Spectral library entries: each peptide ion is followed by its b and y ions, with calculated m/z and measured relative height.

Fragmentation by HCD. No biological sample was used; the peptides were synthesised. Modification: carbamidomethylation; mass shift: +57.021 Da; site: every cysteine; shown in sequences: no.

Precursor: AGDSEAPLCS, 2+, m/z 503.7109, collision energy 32
1) 266.081 / 100 [y2]
2) 476.217 / 97 [y4]
3) 244.093 / 69 [b3]
4) 129.066 / 56 [b2]
5) 331.125 / 42 [b4]
6) 531.205 / 41 [b6]
7) 628.257 / 31 [b7]

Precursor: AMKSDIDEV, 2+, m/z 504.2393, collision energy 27
1) 761.350 / 100 [b7]
2) 890.392 / 92 [b8]
3) 118.086 / 87 [y1]
4) 805.394 / 46 [y7]
5) 646.323 / 40 [b6]
6) 533.239 / 20 [b5]
7) 381.179 / 19 [b7++]
8) 203.085 / 13 [b2]
9) 247.129 / 10 [y2]
10) 445.700 / 10 [b8++]

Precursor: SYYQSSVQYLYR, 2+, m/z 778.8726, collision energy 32
1) 1015.521 / 100 [y8]
2) 251.103 / 50 [b2]
3) 1143.579 / 41 [y9]
4) 928.489 / 38 [y7]
5) 742.388 / 31 [y5]
6) 614.330 / 24 [y4]
7) 1306.643 / 21 [y10]
8) 338.182 / 21 [y2]
9) 841.457 / 20 [y6]
10) 175.119 / 16 [y1]
11) 451.266 / 15 [y3]
12) 414.166 / 12 [b3]
13) 542.225 / 2 [b4]
14) 629.257 / 2 [b5]
15) 572.293 / 1 [y9++]
16) 716.289 / 1 [b6]
17) 421.232 / 1 [y6++]
18) 815.357 / 1 [b7]
19) 653.825 / 1 [y10++]
20) 1106.479 / 1 [b9]

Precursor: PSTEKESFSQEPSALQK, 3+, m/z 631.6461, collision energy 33
1) 643.377 / 100 [y6]
2) 322.192 / 21 [y6++]
3) 185.092 / 16 [b2]
4) 275.171 / 15 [y2]
5) 546.325 / 15 [y5]
6) 772.420 / 15 [y7]
7) 388.255 / 12 [y3]
8) 147.113 / 11 [y1]
9) 459.293 / 10 [y4]
10) 987.511 / 10 [y9]
11) 415.182 / 9 [b4]
12) 759.352 / 7 [b7]
13) 906.420 / 6 [b8]
14) 543.277 / 6 [b5]
15) 672.320 / 5 [b6]
16) 993.452 / 5 [b9]
17) 561.259 / 5 [b10++]
18) 898.439 / 5 [y16++]
19) 1221.611 / 4 [y11]
20) 625.780 / 4 [b11++]
21) 900.479 / 4 [y8]
22) 1250.554 / 4 [b11]
23) 1121.511 / 3 [b10]
24) 739.878 / 3 [y13++]
25) 286.140 / 3 [b3]
26) 1134.579 / 3 [y10]
27) 854.923 / 2 [y15++]
28) 1350.654 / 2 [y12]
29) 380.180 / 2 [b7++]
30) 453.714 / 2 [b8++]
31) 753.341 / 1 [b14++]
32) 717.823 / 1 [b13++]
33) 336.664 / 1 [b6++]
34) 674.307 / 1 [b12++]
35) 804.399 / 1 [y14++]

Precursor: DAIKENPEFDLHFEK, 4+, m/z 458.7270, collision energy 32
1) 187.071 / 100 [b2]
2) 147.113 / 89 [y1]
3) 468.235 / 87 [y7++]
4) 387.857 / 76 [y9+++]
5) 581.282 / 72 [y9++]
6) 673.367 / 67 [y5]
7) 423.224 / 64 [y3]
8) 337.187 / 63 [y5++]
9) 671.336 / 55 [b6]
10) 300.155 / 49 [b3]
11) 560.283 / 48 [y4]
12) 788.394 / 45 [y6]
13) 935.462 / 42 [y7]
14) 280.645 / 40 [y4++]
15) 1161.557 / 33 [y9]
16) 557.293 / 26 [b5]
17) 511.584 / 22 [y12+++]
18) 276.155 / 15 [y2]
19) 638.304 / 15 [y10++]
20) 549.279 / 15 [y13+++]
21) 1064.505 / 14 [y8]

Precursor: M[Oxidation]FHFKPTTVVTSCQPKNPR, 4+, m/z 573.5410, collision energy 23
1) 593.803 / 100 [y10++]
2) 544.269 / 76 [y9++]
3) 553.279 / 64 [b9++]
4) 653.337 / 52 [b11++]
5) 643.338 / 48 [y11++]
6) 666.351 / 44 [y17+++]
7) 693.862 / 31 [y12++]
8) 528.944 / 22 [y14+++]
9) 503.744 / 21 [b8++]
10) 707.333 / 19 [b5]
11) 493.745 / 17 [y8++]
12) 560.934 / 17 [b14+++]
13) 602.813 / 15 [b10++]
14) 611.362 / 14 [y5]
15) 295.111 / 12 [b2]
16) 453.221 / 12 [b7++]
17) 792.912 / 9 [y14++]
18) 744.385 / 9 [y13++]

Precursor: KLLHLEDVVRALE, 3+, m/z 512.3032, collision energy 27
1) 367.732 / 100 [b6++]
2) 148.060 / 76 [y1]
3) 492.329 / 75 [b4]
4) 425.245 / 72 [b7++]
5) 587.351 / 72 [y5]
6) 801.446 / 62 [y7]
7) 703.904 / 60 [y12++]
8) 474.779 / 43 [b8++]
9) 686.420 / 36 [y6]
10) 488.283 / 34 [y4]
11) 694.425 / 34 [b12++]
12) 930.489 / 34 [y8]
13) 647.362 / 33 [y11++]
14) 590.820 / 30 [y10++]
15) 303.210 / 30 [b5++]
16) 246.668 / 19 [b4++]
17) 522.290 / 15 [y9++]
18) 637.883 / 12 [b11++]
19) 261.145 / 10 [y2]
20) 605.413 / 10 [b5]
21) 1043.573 / 9 [y9]
22) 343.713 / 8 [y6++]
23) 849.483 / 8 [b7]
24) 602.364 / 7 [b10++]
25) 355.270 / 7 [b3]
26) 524.313 / 5 [b9++]
27) 242.186 / 5 [b2]
28) 465.748 / 5 [y8++]
29) 294.179 / 4 [y5++]
30) 332.182 / 3 [y3]
31) 734.456 / 3 [b6]
32) 948.551 / 3 [b8]
33) 401.227 / 2 [y7++]

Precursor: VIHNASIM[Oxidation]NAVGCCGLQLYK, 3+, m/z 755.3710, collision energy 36
1) 1098.507 / 100 [y9]
2) 882.450 / 57 [b8]
3) 147.113 / 46 [y1]
4) 622.331 / 43 [b6]
5) 535.299 / 43 [b5]
6) 881.455 / 40 [y7]
7) 1197.575 / 39 [y10]
8) 735.415 / 38 [b7]
9) 310.176 / 32 [y2]
10) 350.219 / 31 [b3]
11) 551.319 / 29 [y4]
12) 996.493 / 26 [b9]
13) 721.424 / 24 [y6]
14) 1067.530 / 22 [b10]
15) 423.260 / 22 [y3]
16) 441.729 / 18 [b8++]
17) 498.750 / 18 [b9++]
18) 464.262 / 16 [b4]
19) 1041.486 / 8 [y8]
20) 664.403 / 6 [y5]
21) 1223.620 / 5 [b12]

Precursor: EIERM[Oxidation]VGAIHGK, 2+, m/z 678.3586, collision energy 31
1) 1015.524 / 100 [b9]
2) 341.193 / 81 [y3]
3) 204.134 / 52 [y2]
4) 605.306 / 44 [b11++]
5) 576.795 / 38 [b10++]
6) 147.113 / 27 [y1]
7) 902.440 / 22 [b8]
8) 1152.583 / 16 [b10]
9) 582.336 / 14 [y6]
10) 454.277 / 12 [y4]
11) 613.837 / 10 [y11++]
12) 525.314 / 8 [y5]

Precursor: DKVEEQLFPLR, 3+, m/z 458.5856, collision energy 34
1) 385.256 / 100 [y3]
2) 532.324 / 40 [y4]
3) 175.119 / 24 [y1]
4) 193.132 / 14 [y3++]
5) 645.408 / 12 [y5]
6) 729.341 / 9 [b6]
7) 601.283 / 6 [b5]
8) 288.203 / 6 [y2]
9) 472.240 / 5 [b4]
10) 343.198 / 5 [b3]
11) 244.129 / 5 [b2]
12) 266.666 / 5 [y4++]
13) 842.425 / 5 [b7]
14) 365.174 / 3 [b6++]
15) 301.145 / 2 [b5++]
16) 773.467 / 1 [y6]
17) 421.716 / 1 [b7++]
18) 902.509 / 1 [y7]
19) 236.624 / 1 [b4++]

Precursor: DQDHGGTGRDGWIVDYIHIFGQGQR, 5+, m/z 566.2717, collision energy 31
1) 641.763 / 100 [b12++]
2) 667.336 / 88 [y11++]
3) 692.347 / 75 [y6]
4) 716.870 / 51 [y12++]
5) 471.749 / 48 [y8++]
6) 698.305 / 43 [b13++]
7) 805.432 / 35 [y7]
8) 545.279 / 32 [y5]
9) 942.490 / 24 [y8]
10) 609.823 / 20 [y10++]
11) 360.199 / 19 [y3]
12) 528.291 / 14 [y9++]
13) 548.724 / 12 [b11++]
14) 244.093 / 8 [b2]
15) 175.119 / 8 [y1]
16) 778.058 / 8 [y21+++]
17) 773.412 / 5 [y13++]
18) 520.213 / 5 [b10++]
19) 428.178 / 5 [b12+++]
20) 496.179 / 5 [b4]
21) 629.287 / 4 [b17+++]
22) 488.258 / 4 [y4]
23) 886.885 / 4 [b16++]
24) 462.700 / 4 [b9++]
25) 706.361 / 3 [y18+++]
26) 747.840 / 3 [b14++]
27) 1055.574 / 2 [y9]
28) 478.249 / 2 [y12+++]

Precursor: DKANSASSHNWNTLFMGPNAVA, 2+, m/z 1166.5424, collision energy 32
1) 1072.484 / 100 [b20++]
2) 763.853 / 83 [b14++]
3) 707.311 / 79 [b13++]
4) 931.418 / 78 [b17++]
5) 1012.444 / 73 [b10]
6) 471.256 / 70 [y5]
7) 528.278 / 67 [y6]
8) 837.387 / 57 [b15++]
9) 898.401 / 51 [b9]
10) 1312.567 / 43 [b12]
11) 1198.524 / 41 [b11]
12) 659.318 / 37 [y7]
13) 1036.966 / 36 [b19++]
14) 902.907 / 33 [b16++]
15) 806.387 / 32 [y8]
16) 587.278 / 29 [b6]
17) 656.787 / 26 [b12++]
18) 315.166 / 22 [b3]